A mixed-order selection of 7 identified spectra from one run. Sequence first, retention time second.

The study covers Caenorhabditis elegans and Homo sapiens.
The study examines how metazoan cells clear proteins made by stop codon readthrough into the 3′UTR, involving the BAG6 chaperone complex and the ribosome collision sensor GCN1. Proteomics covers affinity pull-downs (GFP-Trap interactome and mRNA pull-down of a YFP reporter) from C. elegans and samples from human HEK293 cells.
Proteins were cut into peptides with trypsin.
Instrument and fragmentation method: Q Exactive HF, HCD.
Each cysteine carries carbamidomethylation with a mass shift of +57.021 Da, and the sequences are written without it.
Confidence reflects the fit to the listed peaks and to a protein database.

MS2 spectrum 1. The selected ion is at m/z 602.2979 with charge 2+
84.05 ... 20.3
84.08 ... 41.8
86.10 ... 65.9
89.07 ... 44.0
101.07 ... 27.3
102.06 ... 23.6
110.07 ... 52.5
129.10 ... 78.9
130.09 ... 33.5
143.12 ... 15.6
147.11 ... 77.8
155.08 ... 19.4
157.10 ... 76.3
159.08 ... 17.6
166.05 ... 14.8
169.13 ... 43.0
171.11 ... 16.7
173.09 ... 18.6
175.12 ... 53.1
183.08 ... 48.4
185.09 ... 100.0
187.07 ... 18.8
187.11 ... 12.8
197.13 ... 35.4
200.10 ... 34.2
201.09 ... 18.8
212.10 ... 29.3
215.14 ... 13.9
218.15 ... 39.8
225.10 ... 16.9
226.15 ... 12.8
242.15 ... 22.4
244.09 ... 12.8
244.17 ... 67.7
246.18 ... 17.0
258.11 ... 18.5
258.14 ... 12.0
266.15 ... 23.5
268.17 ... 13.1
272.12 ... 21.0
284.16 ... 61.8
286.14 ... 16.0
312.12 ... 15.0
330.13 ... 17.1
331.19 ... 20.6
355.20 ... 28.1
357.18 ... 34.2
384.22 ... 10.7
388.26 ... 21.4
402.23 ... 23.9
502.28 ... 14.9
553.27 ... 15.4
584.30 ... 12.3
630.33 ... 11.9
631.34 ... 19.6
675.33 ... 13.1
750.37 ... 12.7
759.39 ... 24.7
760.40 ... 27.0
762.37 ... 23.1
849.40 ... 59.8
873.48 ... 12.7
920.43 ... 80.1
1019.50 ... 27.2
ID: SPVASSSADASPK 0.99
Interpreted peaks: 185.09 (b2), 920.43 (y10), 129.10 (y1-H2O), 147.11 (y1), 157.10 (a2), 244.17 (y2), 284.16 (b3), 849.40 (y9), 84.08 (imm(K-NH3)), 130.09 (y1-NH3), 355.20 (b4), 1019.50 (y11), 402.23 (y4), 266.15 (b3-H2O), 762.37 (y8), 331.19 (y3), 258.11 (ADA internal), 286.14 (y6-NH3++), 675.33 (y7), 268.17 (PVA internal), 226.15 (y2-H2O), 258.14 (VAS internal), 384.22 (y4-H2O)
tR = 21.7 min

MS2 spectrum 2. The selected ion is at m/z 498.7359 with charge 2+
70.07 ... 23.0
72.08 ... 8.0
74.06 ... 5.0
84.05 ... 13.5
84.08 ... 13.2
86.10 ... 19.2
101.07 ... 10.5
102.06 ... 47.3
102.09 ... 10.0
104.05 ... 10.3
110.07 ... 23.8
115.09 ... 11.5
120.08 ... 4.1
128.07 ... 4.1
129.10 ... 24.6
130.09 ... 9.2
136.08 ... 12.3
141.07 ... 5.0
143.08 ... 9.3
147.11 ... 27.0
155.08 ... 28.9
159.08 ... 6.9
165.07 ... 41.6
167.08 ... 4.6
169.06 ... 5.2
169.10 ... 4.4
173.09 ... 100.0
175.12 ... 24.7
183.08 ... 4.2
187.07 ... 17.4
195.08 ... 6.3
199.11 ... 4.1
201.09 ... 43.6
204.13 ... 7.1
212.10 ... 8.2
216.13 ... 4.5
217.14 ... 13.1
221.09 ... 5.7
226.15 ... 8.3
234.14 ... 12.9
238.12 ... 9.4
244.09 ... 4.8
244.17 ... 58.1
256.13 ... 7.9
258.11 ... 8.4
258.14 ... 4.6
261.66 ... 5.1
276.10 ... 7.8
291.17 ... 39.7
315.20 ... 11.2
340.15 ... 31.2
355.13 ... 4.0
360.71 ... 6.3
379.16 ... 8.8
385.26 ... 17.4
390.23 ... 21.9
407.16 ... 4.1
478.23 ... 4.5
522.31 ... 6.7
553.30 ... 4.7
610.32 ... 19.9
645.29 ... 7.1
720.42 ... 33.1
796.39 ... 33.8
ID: AEGEGYVGSK 0.99
Interpreted peaks: 173.09 (a2), 102.06 (imm(E)), 201.09 (b2), 291.17 (y3), 796.39 (y8), 147.11 (y1), 129.10 (y1-H2O), 390.23 (y4), 610.32 (y6), 84.05 (imm(E-H2O)), 84.08 (imm(K-NH3)), 234.14 (y2), 136.08 (imm(Y)), 130.09 (y1-NH3), 258.11 (b3), 72.08 (imm(V)), 244.09 (GEG internal), 553.30 (y5), 216.13 (y2-H2O), 183.08 (b2-H2O), 407.16 (GEGY internal)
tR = 19.8 min

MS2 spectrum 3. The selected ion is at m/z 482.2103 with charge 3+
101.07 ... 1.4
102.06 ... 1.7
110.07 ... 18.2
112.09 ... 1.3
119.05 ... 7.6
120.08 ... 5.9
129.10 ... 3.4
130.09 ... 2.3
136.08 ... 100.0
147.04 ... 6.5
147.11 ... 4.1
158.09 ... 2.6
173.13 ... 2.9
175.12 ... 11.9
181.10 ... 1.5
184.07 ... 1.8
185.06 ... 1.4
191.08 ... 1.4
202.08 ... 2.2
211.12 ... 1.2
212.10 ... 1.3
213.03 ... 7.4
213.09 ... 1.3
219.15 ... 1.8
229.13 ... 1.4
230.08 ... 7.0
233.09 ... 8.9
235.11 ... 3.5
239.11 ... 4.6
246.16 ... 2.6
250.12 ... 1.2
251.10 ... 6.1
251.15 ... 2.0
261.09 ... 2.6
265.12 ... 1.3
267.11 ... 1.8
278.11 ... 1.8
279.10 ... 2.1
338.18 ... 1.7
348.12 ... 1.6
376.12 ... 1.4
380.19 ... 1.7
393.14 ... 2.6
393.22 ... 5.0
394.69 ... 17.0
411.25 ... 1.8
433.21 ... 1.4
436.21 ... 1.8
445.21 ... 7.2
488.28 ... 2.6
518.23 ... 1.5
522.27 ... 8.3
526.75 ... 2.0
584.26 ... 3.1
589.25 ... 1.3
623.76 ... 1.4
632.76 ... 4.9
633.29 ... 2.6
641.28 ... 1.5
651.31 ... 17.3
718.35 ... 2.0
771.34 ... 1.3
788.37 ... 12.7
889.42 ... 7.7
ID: YNDYTHEEFAR 0.99
Interpreted peaks: 136.08 (imm(Y)), 110.07 (imm(H)), 651.31 (y5), 394.69 (y6++), 788.37 (y6), 175.12 (y1), 522.27 (y4), 889.42 (y7), 445.21 (y7++), 230.08 (ND internal), 251.10 (DY-CO internal), 120.08 (imm(F)), 393.22 (y3), 632.76 (y10-NH3++), 239.11 (TH internal), 584.26 (y9++), 158.09 (y1-NH3), 246.16 (y2), 393.14 (b3), 261.09 (b2-NH3), 202.08 (ND-CO internal), 279.10 (DY internal), 526.75 (y8++), 267.11 (HE internal), 278.11 (b2), 436.21 (y7-H2O++), 102.06 (imm(E)), 518.23 (y8-NH3++), 641.28 (y10++), 229.13 (y2-NH3), 376.12 (b3-NH3), 112.09 (imm(R-NH3)), 265.12 (YT internal), 771.34 (y6-NH3), 211.12 (TH-CO internal), 250.12 (a2)
tR = 48.6 min

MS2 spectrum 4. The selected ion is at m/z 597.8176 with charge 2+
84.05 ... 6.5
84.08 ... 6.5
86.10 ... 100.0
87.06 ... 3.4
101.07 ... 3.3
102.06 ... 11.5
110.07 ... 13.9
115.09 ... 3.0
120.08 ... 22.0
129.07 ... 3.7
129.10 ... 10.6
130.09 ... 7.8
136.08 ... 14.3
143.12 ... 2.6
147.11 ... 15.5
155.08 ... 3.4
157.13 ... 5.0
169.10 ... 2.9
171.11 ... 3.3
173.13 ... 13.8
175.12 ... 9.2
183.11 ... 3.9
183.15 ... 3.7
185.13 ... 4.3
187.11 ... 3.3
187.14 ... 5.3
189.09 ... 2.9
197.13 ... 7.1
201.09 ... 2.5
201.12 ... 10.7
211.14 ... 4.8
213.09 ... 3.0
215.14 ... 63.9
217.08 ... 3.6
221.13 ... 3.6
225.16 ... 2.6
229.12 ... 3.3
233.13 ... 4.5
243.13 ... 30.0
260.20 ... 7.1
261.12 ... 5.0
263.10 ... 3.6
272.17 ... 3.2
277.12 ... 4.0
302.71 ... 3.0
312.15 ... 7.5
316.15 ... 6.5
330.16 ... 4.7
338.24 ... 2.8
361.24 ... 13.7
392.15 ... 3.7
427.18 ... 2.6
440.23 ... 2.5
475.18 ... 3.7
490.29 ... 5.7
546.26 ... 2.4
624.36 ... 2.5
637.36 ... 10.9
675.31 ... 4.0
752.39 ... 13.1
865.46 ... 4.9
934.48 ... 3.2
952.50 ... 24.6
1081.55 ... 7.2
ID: LESLDFETLK 0.99
Interpreted peaks: 86.10 (imm(L/I)), 215.14 (a2), 243.13 (b2), 952.50 (y8), 120.08 (imm(F)), 147.11 (y1), 173.13 (SL-CO internal), 361.24 (y3), 752.39 (y6), 102.06 (imm(E)), 637.36 (y5), 201.12 (SL internal), 129.10 (y1-H2O), 130.09 (y1-NH3), 312.15 (b3-H2O), 1081.55 (y9), 260.20 (y2), 316.15 (SLD internal), 84.05 (imm(E-H2O)), 84.08 (imm(K-NH3)), 490.29 (y4), 865.46 (y7), 330.16 (b3), 277.12 (FE internal), 183.11 (SL-H2O internal), 392.15 (DFE internal), 263.10 (DF internal), 217.08 (ES internal), 229.12 (LD internal), 934.48 (y8-H2O), 189.09 (ES-CO internal)
tR = 114.2 min

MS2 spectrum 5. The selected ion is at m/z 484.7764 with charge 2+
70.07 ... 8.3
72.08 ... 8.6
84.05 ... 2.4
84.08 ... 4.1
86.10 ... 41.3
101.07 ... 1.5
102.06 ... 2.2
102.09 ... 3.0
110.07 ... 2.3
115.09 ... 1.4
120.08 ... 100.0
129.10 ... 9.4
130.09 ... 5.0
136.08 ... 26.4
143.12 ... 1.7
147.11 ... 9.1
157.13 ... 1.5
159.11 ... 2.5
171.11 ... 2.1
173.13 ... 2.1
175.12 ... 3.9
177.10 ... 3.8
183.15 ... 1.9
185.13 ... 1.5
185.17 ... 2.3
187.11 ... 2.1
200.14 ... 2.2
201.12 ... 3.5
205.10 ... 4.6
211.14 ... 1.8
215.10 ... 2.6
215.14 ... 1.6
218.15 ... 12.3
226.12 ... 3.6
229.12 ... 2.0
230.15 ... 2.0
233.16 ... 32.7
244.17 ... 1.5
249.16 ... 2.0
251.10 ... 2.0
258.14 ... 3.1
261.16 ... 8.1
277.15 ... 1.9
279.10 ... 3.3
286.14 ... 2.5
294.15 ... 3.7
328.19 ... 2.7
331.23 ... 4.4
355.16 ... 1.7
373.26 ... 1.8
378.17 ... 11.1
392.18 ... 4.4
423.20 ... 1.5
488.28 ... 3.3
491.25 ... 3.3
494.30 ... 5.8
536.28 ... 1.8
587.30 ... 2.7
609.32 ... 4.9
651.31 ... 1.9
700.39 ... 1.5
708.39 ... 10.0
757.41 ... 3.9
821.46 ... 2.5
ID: FLVDYLAK 0.99
Interpreted peaks: 120.08 (imm(F)), 86.10 (imm(L/I)), 233.16 (a2), 136.08 (imm(Y)), 218.15 (y2), 378.17 (VDY internal), 708.39 (y6), 129.10 (y1-H2O), 147.11 (y1), 72.08 (imm(V)), 261.16 (b2), 494.30 (y4), 130.09 (y1-NH3), 609.32 (y5), 392.18 (DYL internal), 331.23 (y3), 84.08 (imm(K-NH3)), 201.12 (y2-NH3), 491.25 (LVDY internal), 279.10 (DY internal), 328.19 (LVD internal), 215.10 (VD internal), 200.14 (y2-H2O), 187.11 (VD-CO internal), 249.16 (YL-CO internal), 251.10 (DY-CO internal), 277.15 (YL internal), 157.13 (LA-CO internal), 185.13 (LA internal)
tR = 116.3 min

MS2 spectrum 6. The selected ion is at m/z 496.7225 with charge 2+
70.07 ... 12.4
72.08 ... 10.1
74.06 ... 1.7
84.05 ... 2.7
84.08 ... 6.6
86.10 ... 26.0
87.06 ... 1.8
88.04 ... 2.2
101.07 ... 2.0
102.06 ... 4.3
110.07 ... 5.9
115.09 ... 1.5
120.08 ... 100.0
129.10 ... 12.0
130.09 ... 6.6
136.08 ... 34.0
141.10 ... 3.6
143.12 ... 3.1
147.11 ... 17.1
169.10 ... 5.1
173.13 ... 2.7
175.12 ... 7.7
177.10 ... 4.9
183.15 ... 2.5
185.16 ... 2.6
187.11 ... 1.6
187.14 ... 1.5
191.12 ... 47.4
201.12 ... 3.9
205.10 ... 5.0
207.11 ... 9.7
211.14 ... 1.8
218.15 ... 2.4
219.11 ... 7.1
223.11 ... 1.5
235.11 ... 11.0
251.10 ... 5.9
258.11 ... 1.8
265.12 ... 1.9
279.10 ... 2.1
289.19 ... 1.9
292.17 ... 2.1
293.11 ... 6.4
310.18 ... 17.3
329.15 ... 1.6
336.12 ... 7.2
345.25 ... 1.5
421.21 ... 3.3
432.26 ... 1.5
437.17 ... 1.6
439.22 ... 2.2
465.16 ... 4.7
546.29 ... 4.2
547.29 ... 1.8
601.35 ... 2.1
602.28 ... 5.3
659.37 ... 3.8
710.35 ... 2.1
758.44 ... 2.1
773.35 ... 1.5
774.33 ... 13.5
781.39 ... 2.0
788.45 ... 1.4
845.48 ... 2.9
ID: AFGDYEYK 0.99
Interpreted peaks: 120.08 (imm(F)), 191.12 (a2), 136.08 (imm(Y)), 310.18 (y2), 147.11 (y1), 774.33 (y6), 129.10 (y1-H2O), 336.12 (GDY internal), 219.11 (b2), 84.08 (imm(K-NH3)), 130.09 (y1-NH3), 293.11 (YE internal), 251.10 (DY-CO internal), 602.28 (y4), 205.10 (FG internal), 177.10 (FG-CO internal), 465.16 (GDYE internal), 102.06 (imm(E)), 421.21 (y3-H2O), 84.05 (imm(E-H2O)), 88.04 (imm(D)), 439.22 (y3), 279.10 (DY internal), 292.17 (y2-H2O), 265.12 (YE-CO internal)
Likely interfering peptide: YAVLAADAAK/2 at m/z 496.78, with 218.15 (y2), 235.11 (b2), 289.19 (y3), 546.29 (y6), 659.37 (y7), 758.44 (y8)
tR = 56.0 min

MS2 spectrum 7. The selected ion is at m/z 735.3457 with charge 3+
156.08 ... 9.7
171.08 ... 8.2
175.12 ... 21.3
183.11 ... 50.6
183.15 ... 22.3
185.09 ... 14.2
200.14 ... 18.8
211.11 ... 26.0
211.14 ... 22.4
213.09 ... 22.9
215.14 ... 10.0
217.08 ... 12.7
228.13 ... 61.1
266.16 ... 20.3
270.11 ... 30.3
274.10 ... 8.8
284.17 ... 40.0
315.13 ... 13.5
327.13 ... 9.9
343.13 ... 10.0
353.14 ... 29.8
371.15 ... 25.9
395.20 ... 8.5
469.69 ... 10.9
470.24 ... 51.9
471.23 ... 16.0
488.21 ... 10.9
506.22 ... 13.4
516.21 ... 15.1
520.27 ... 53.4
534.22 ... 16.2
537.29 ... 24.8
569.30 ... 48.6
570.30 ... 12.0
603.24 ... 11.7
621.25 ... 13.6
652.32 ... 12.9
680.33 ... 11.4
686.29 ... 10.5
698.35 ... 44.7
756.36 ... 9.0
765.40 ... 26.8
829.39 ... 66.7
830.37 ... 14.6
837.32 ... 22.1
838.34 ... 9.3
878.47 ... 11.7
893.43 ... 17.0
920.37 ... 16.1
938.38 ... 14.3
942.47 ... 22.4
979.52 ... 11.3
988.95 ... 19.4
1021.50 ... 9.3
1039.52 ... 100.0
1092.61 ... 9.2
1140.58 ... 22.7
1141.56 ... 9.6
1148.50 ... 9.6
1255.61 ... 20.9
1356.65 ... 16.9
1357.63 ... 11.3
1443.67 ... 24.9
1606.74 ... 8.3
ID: INPDGTYSTDTPLMEVGEHK 0.99
Interpreted peaks: 1039.52 (y9), 829.39 (y7), 228.13 (b2), 520.27 (y9++), 470.24 (y4), 569.30 (y5), 698.35 (y6), 284.17 (y2), 270.11 (PDG internal), 211.11 (b2-NH3), 371.15 (PDGT internal), 1443.67 (y13), 213.09 (PD internal), 1140.58 (y10), 211.14 (PL internal), 942.47 (y8), 183.15 (PL-CO internal), 1255.61 (y11), 266.16 (y2-H2O), 988.95 (y18++), 200.14 (a2), 1356.65 (y12), 534.22 (PDGTY internal), 830.37 (b8-H2O), 185.09 (PD-CO internal), 621.25 (PDGTYS internal), 217.08 (TD internal), 570.30 (PLMEV internal), 680.33 (y6-H2O), 1357.63 (b13-H2O), 327.13 (NPD internal), 274.10 (DGT internal), 395.20 (y3-H2O), 1606.74 (y14)
tR = 99.2 min